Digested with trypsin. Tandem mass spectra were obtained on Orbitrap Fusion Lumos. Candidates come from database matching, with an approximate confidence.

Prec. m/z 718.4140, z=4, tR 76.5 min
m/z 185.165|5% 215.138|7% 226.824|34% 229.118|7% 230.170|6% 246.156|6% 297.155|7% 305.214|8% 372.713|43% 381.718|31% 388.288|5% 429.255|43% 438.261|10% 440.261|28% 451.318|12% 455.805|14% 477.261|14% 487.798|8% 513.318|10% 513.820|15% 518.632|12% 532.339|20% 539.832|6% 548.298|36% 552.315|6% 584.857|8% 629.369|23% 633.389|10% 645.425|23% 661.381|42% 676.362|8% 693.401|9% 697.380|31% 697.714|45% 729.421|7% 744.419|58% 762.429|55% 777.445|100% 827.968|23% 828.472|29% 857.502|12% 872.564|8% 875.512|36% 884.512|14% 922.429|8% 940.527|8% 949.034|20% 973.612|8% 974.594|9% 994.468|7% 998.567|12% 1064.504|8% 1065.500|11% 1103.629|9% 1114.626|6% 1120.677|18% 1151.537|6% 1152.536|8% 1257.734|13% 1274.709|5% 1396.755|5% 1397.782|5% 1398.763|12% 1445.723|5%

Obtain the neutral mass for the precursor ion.
Multiplying (m/z − 1.00728) by 4 gives a neutral mass of 2869.627 Da.

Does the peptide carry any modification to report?
Yes, this peptide has a TMTpro tag on the N-terminus and a TMTpro tag on K17.

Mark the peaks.
y2 +AR (246.156); y4 +PP (440.261); y5 +K(tmtpro) (872.564); y6 +T (973.612); y7 +F (1120.677); y8 +H (1257.734); y8 2+ (629.369); y9 2+ +Q (693.401); y11 2+ +PA (777.445); y11 3+ (518.632); y12 2+ +T (827.968); y12 3+ (552.315); y13 2+ +L (884.512); y14 2+ +E (949.034); y15 2+ +V (998.567); b2 +(tmtpro)-GD (477.261); b3 +A (548.298); b4 +L (661.381); b5 +T (762.429); b6 +L (875.512); b8 +VE (1103.629); b5-H2O (744.419); b6-H2O (857.502); a4 (633.389); int LT (215.138); int VE (229.118); int PAQ (297.155); whole tag (305.214); y12 2+ 13C (828.472)

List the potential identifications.
1. (tmtpro)-GDALTLVELTPAQHFTK(tmtpro)PPAR - almost certain, 99%